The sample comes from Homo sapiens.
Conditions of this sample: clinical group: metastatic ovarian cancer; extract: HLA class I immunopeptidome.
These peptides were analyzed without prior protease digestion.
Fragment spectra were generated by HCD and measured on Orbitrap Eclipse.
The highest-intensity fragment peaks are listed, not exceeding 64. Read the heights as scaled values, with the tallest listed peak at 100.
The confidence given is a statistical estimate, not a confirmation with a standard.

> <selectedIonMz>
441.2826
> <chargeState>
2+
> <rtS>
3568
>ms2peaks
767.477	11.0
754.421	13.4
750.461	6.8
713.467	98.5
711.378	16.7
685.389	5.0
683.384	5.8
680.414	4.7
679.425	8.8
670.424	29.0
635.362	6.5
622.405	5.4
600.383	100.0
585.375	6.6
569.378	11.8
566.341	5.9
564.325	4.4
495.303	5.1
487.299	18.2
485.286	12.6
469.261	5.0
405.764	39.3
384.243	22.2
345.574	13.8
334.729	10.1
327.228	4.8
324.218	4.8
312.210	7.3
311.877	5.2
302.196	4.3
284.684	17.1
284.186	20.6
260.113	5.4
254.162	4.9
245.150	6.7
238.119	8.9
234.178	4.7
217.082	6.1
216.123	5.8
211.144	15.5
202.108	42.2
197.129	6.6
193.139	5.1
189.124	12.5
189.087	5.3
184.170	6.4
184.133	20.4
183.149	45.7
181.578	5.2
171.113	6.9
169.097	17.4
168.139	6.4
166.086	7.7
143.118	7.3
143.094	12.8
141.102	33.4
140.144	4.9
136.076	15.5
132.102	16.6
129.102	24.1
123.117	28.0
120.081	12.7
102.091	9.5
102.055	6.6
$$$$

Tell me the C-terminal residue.
It is leucine or isoleucine (L/I).

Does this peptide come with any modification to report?
No modification to report.

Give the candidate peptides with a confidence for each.
APILRAAGL [0.99]

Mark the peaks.
| m/z | ion |
|---|---|
| 132.102 | y(1) |
| 141.102 | a(2) |
| 169.097 | b(2) |
| 171.113 | y(2)-18 |
| 189.124 | y(2) |
| 405.764 | y(8)^2+ |
| 487.299 | y(5) |
| 600.383 | y(6) |
| 622.405 | b(6) |
| 713.467 | y(7) |
| 750.461 | b(8) |

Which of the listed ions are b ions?
b2, b6 and b8.

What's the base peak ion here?
The signal at m/z 600.383 is annotated y(6): the last 6 residues (LRAAGL), charge 1+.

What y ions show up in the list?
y1, y2, y5, y6, y7 and y8.